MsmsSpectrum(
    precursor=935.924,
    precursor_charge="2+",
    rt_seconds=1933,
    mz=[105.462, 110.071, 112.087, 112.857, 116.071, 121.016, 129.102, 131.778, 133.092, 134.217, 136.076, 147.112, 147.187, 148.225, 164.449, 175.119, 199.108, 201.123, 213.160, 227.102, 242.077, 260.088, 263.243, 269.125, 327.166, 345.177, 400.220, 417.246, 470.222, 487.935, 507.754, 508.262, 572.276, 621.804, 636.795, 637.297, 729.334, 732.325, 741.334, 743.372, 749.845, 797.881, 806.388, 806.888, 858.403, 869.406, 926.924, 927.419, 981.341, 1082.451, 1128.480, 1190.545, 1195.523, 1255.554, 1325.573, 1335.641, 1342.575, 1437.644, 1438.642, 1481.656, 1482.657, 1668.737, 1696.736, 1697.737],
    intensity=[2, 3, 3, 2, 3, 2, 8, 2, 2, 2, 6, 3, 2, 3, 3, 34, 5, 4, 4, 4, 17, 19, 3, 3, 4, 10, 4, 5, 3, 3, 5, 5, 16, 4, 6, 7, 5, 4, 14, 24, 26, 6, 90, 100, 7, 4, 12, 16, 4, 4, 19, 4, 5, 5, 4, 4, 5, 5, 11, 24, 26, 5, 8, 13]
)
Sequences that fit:
  GSDIPEEERDYYLER	near certain
Modified residues: none
Elemental formula: C80H119N21O31
Intensity explained: 79%
Bonds covered: 10 of 14
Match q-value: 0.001
From protein: succinate dehydrogenase (sdhA, A0A0S3UKA6)
Organism: Prevotella intermedia
Observed mass: 1869.833 Da
Residues whose order the peaks leave open: G1-D3, L13-E14
Ion assignments:
- imm(R-NH3), 112.09
- imm(Y), 136.08
- y1, 175.12
- int PE-CO, 199.11
- int PE, 227.10
- b3-H2O, 242.08
- b3, 260.09
- y3-NH3, 400.22
- y3, 417.25
- b5, 470.22
- y7++, 507.75
- y8++, 572.28
- y9++, 636.80
- y9++ 13C, 637.30
- y11-NH3++, 741.33
- y5, 743.37
- y11++, 749.85
- y12-NH3++, 797.88
- y12++, 806.39
- y12++ 13C, 806.89
- y6, 858.40
- precursor-H2O++, 926.92
- precursor-NH3++, 927.42
- b10, 1128.48
- y9-NH3, 1255.55
- y11-NH3, 1481.66
- y11-NH3 13C, 1482.66
- a14, 1668.74
- b14, 1696.74
- b14 13C, 1697.74

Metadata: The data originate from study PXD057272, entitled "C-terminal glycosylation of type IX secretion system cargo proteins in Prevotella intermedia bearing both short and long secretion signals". The material is from Prevotella intermedia ATCC 25611 = DSM 20706. Recorded for this sample: strain: ATCC 25611; medium: brain-heart infusion and tryptic soy broth with hemin, vitamin K and cysteine; time: 24 h growth. Enzyme used for proteolysis: trypsin. Instrument = Orbitrap Fusion Lumos.